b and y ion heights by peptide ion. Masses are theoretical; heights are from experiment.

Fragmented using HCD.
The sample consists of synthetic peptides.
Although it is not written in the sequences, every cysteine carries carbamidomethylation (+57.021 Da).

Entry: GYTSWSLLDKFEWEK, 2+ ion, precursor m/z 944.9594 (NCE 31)
1294.668;100 y10
1094.552;58 y8
981.468;57 y7
834.917;48 y13²⁺
1207.636;44 y9
866.441;44 y6
221.092;43 b2
784.393;42 y12²⁺
462.235;36 y3
147.113;32 y1
1480.747;30 y11
738.346;30 y5
322.140;29 b3
740.877;29 y11²⁺
591.277;25 y4
276.155;23 y2
1427.684;23 b12
1567.779;21 y12
647.838;15 y10²⁺
409.172;10 b4
1298.642;9 b11
595.251;7 b5
1668.827;6 y13
1742.806;6 b14
682.283;6 b6
908.451;6 b8
1613.763;6 b13
916.449;5 y14²⁺
1023.478;4 b9
795.367;3 b7
604.322;3 y9²⁺
714.346;3 b12²⁺
1151.573;2 b10
807.385;2 b13²⁺

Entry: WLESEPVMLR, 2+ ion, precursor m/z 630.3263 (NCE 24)
960.482;100 y8
615.365;46 y5
831.439;41 y7
300.171;36 b2
744.407;8 y6
1073.566;8 y9
429.213;7 b3
419.243;7 y3
175.119;4 y1

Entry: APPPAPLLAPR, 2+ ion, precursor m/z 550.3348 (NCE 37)
931.572;100 y9
834.520;55 y8
466.290;37 y9²⁺
169.097;31 b2
666.430;24 y6
333.719;14 y6²⁺
266.150;9 b3
737.467;9 y7
456.293;5 y4
417.763;5 y8²⁺
514.816;4 y10²⁺
343.209;3 y3
569.377;3 y5
272.172;3 y2
363.203;3 b4
175.119;1 y1
369.237;1 y7²⁺
1028.625;1 y10
434.240;1 b5
757.461;1 b8

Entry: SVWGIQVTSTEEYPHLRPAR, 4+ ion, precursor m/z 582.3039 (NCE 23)
714.036;100 y18³⁺
728.371;54 y12²⁺
778.894;53 y13²⁺
187.108;43 b2
684.855;37 y11²⁺
569.809;29 y9²⁺
828.429;26 y14²⁺
634.331;23 y10²⁺
505.288;16 y8²⁺
892.458;16 y15²⁺
977.511;8 y17²⁺
770.420;8 b7
671.351;6 b6
485.916;6 y12³⁺
456.905;5 y11³⁺
543.293;5 b5

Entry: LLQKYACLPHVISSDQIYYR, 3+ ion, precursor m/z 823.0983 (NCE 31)
1144.563;100 y9
742.388;81 y5
1031.479;73 y8
992.983;64 y16²⁺
612.832;62 b10²⁺
1243.632;44 y10
739.375;43 y12²⁺
1057.030;43 y17²⁺
1477.743;40 y12
911.451;38 y15²⁺
227.175;29 b2
355.234;22 b3
944.447;22 y7
662.366;21 b11²⁺
990.544;21 b8
690.849;16 y11²⁺
1121.060;14 y18²⁺
646.392;13 b5
175.119;13 y1
501.246;12 y3
1380.691;12 y11
875.933;11 y14²⁺
877.460;11 b7
857.415;9 y6
718.908;9 b12²⁺
795.917;9 y13²⁺
927.483;7 b16²⁺
614.330;6 y4
483.329;5 b4
863.453;3 b15²⁺
338.182;3 y2
717.429;2 b6
495.776;2 b8²⁺